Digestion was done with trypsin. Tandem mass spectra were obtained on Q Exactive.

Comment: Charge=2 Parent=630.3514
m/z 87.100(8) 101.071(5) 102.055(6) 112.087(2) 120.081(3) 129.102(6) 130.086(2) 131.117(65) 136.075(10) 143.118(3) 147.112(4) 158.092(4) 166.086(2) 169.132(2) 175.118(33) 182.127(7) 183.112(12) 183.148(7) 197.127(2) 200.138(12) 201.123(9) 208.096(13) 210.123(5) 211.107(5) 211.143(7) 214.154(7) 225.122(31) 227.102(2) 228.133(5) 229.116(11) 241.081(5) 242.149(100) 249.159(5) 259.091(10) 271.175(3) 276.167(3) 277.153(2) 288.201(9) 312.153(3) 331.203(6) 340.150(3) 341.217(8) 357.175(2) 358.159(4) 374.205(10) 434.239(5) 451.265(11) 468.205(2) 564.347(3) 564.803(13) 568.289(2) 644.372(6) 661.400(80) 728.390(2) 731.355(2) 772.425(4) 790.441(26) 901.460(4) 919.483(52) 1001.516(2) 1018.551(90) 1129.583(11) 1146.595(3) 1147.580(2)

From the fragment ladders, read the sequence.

With a charge of 2+, the precursor at m/z 630.3514 amounts to 1258.688 Da as a neutral molecule.

y series, C-terminal residue first, counted from water plus a proton (19.018):
y1 175.118: +156.100 = R
y2 288.201: +113.083 = L/I
y3 451.265: +163.064 = Y
y4 564.347: +113.082 = L/I
y5 661.400: +97.053 = P
y6 790.441: +129.041 = E
y7 919.483: +129.042 = E
y8 1018.551: +99.068 = V
Delta mass, final y ion to intact peptide (MH+): 241.14 = possibly L/I + Q (order not shown)

b ions, from the N-terminus, starting at a proton (1.007):
b2 242.149: +241.142 = possibly L/I + Q (order not shown)
b3 341.217: +99.068 = V

Putting the steps together: <gap 241.142>VEEPLYLR. This is not a full sequence. I and L are not distinguished.

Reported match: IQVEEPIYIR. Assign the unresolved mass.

241.142 Da is IQ, whose residues add up to 241.143.
The whole peptide comes to 1258.692 Da, against 1258.688 measured.

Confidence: confident, 99%
Interpreted peaks: b2 (242.149), y8 (1018.551), y5 (661.400), y7 (919.483), y1 (175.118), b2-NH3 (225.122), y6 (790.441), y9-H2O²⁺ (564.803), int(QV-CO) (200.138), y3 (451.265), int(VE) (229.116), y9-NH3 (1129.583), int(PIY) (374.205), imm(Y) (136.075), int(EE) (259.091), y2 (288.201), int(VE-CO) (201.123), b3 (341.217), int(PI) (211.143), a2 (214.154), int(PI-CO) (183.148), y5-NH3 (644.372), y5²⁺ (331.203), imm(E) (102.055), int(QV) (228.133), int(EE-H2O) (241.081), y3-NH3 (434.239), int(IY-CO) (249.159), imm(Q) (101.071), int(VE-H2O) (211.107), y6-H2O (772.425), int(VEE) (358.159), y1-NH3 (158.092), int(VEE-H2O) (340.150), y4 (564.347), y2-NH3 (271.175), int(EP) (227.102), imm(R-NH3) (112.087), int(QVE) (357.175), int(IY) (277.153), y8-NH3 (1001.516)